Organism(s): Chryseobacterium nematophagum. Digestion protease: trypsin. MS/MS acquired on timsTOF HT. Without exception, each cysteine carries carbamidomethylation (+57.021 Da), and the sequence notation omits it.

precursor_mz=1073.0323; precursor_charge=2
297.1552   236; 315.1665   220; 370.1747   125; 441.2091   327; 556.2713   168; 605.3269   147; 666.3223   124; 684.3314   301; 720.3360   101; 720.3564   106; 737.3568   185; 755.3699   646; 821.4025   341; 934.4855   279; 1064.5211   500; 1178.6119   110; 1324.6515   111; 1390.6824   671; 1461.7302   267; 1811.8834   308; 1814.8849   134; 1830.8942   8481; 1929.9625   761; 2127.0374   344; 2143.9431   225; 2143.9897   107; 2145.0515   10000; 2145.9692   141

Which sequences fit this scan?
NTVPGSQAPDLMITDSNGSIK (99%)

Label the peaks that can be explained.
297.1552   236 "b3-H2O+"; 315.1665   220 "b3+"; 370.1747   125 "int(PGSQ)"; 441.2091   327 "int(PGSQA)"; 556.2713   168 "b6+"; 605.3269   147 "y6+"; 666.3223   124 "b7-H2O+"; 684.3314   301 "b7+"; 720.3360   101 "n/a"; 720.3564   106 "y7+"; 737.3568   185 "b8-H2O+"; 755.3699   646 "b8+"; 821.4025   341 "y8+"; 934.4855   279 "y9+"; 1064.5211   500 "precursor-NH3++"; 1178.6119   110 "y11+"; 1324.6515   111 "b13+"; 1390.6824   671 "y13+"; 1461.7302   267 "y14+"; 1811.8834   308 "n/a"; 1814.8849   134 "n/a"; 1830.8942   8481 "y18+"; 1929.9625   761 "y19+"; 2127.0374   344 "n/a"; 2143.9431   225 "n/a"; 2143.9897   107 "n/a"; 2145.0515   10000 "precursor+"; 2145.9692   141 "n/a"

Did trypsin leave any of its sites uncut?
No missed cleavages.

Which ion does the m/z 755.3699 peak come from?
The signal at m/z 755.3699 is annotated b8+: the first 8 residues (NTVPGSQA), charge 1+.

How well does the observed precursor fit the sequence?
Referenced to the computed m/z of 1073.0283, the error is +3.8 ppm.

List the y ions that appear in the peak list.
y6, y7, y8, y9, y11, y13, y14, y18 and y19.